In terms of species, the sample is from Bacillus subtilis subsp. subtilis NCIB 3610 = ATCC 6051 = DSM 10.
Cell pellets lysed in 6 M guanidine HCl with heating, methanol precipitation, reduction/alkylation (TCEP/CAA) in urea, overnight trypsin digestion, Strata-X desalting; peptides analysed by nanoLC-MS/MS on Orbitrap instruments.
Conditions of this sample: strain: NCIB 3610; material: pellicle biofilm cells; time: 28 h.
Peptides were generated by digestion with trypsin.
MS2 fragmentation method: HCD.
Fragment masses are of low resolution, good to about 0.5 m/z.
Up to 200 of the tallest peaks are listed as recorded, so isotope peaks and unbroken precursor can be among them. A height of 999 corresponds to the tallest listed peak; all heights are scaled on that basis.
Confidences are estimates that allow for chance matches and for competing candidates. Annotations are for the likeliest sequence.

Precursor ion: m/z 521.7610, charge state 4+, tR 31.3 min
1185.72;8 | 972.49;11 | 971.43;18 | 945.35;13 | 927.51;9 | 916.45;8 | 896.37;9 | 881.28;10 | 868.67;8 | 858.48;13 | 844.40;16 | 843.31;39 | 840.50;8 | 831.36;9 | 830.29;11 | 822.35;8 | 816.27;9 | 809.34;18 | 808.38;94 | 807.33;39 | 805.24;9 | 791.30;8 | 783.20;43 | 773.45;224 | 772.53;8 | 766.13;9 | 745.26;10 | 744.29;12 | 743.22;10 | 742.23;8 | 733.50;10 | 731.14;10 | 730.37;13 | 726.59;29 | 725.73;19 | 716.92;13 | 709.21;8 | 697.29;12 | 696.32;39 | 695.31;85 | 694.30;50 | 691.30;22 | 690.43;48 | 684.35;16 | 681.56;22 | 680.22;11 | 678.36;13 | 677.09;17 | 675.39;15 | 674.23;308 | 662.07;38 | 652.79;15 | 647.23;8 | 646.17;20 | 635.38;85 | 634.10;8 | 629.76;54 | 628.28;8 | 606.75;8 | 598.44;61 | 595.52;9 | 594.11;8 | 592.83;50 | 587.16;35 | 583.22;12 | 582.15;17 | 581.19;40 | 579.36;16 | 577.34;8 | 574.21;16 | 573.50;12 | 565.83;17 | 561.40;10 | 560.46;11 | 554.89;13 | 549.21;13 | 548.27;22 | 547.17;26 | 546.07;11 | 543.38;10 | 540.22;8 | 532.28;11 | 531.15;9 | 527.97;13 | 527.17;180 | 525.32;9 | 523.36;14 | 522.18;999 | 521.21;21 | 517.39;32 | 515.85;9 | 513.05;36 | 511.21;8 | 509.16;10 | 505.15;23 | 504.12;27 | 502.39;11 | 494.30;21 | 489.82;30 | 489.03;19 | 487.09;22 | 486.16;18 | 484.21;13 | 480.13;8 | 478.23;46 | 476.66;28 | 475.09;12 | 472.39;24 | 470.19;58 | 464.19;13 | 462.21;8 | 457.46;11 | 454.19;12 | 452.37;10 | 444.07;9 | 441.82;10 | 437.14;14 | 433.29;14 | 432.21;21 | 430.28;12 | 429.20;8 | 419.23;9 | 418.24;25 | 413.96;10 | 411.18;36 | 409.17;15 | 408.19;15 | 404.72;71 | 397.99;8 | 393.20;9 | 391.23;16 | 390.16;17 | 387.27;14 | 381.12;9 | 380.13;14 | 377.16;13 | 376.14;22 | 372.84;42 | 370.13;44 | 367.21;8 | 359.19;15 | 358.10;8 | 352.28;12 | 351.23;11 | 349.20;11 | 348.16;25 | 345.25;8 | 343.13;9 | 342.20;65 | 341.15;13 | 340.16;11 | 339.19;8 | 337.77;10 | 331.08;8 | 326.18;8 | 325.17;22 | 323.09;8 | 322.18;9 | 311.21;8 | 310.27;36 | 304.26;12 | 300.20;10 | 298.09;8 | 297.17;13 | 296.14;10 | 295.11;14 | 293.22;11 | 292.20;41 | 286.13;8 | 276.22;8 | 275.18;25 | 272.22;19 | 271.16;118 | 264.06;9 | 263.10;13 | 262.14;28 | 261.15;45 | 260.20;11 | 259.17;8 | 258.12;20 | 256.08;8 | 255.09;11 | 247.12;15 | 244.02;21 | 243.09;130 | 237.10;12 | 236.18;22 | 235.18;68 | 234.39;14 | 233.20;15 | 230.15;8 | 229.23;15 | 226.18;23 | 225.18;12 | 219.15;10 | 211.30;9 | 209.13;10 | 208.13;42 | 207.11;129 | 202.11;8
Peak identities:
- 635.38: y18-H2O^3 or y18-NH3^3
- 695.31: b13^2
- 598.44: y17^3
- 690.43: y12^2
- 783.20: y14^2
- 581.19: y5
- 843.31: y7
- 662.07: y11^2
- 411.18: y3
- 310.27: y2
- 517.39: p-H2O^4
- 275.18: b2-NH3
- 582.15: y5 isotope
- 844.40: y7 isotope
- 1185.72: y10
Peptide call: YQGGNNAGHTIKFDGITYK
Conf.: 0.99
Close rivals: none in contention
PTMs: none; Molecular formula: C93H138N26O29; Monoisotopic mass: 2083.0123 Da; Matched intensity: 11%; Bonds covered: 10 of 18; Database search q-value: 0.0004; Protein: Adenylosuccinate synthetase (purA, P29726); Species: Bacillus subtilis